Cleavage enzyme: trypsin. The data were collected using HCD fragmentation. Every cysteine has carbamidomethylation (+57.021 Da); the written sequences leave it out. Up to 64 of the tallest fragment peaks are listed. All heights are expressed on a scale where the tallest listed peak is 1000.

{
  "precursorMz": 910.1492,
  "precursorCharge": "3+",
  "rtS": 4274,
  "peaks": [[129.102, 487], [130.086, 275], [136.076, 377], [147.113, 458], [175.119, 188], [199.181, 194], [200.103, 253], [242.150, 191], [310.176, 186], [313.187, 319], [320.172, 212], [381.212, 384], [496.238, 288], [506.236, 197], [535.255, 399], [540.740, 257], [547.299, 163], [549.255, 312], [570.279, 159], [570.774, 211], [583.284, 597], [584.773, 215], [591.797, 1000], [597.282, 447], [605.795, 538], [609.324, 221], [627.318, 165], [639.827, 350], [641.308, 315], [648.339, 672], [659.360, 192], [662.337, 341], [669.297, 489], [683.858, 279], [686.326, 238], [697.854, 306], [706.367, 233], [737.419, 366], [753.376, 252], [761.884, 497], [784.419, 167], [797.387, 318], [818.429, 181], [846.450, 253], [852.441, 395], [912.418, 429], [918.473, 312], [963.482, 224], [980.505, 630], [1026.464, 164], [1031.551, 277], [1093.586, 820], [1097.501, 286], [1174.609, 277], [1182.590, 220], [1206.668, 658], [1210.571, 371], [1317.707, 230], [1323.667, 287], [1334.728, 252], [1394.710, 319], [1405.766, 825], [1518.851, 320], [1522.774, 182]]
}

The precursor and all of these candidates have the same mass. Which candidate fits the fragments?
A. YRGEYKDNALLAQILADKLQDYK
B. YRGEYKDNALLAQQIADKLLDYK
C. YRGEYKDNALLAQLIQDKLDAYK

YRGEYKDNALLAQLIQDKLDAYK, option C. Totals of matched b and y ions: 26 for A, 22 for B and 32 for C.

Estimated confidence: 0.99
Peak identities:
y1: 147.113
y2: 310.176
y3: 381.212
y4: 496.238
y5: 609.324
y6: 737.419
y7: 852.441
y8: 980.505
y9: 1093.586
y9^2: 547.299
y10: 1206.668
y11: 1334.728
y12: 1405.766
y13: 1518.851
b2: 320.172
b4: 506.236
b5: 669.297
b6: 797.387
b7: 912.418
b8: 1026.464
b9: 1097.501
b9^2: 549.255
b10: 1210.571
b10^2: 605.795
b11: 1323.667
b11^2: 662.337
b12: 1394.710
b12^2: 697.854
b13: 1522.774
b13^2: 761.884
b14^2: 818.429
b20^2: 1174.609
y1-H2O: 129.102
y1-NH3: 130.086
y8-NH3: 963.482
y11-NH3: 1317.707
y11-NH3^2: 659.360
b9-NH3^2: 540.740
b10-NH3^2: 597.282
b13-NH3^2: 753.376
a5: 641.308
a10: 1182.590
AQ internal: 200.103
QL internal: 242.150
LAQ internal: 313.187
Y immonium: 136.076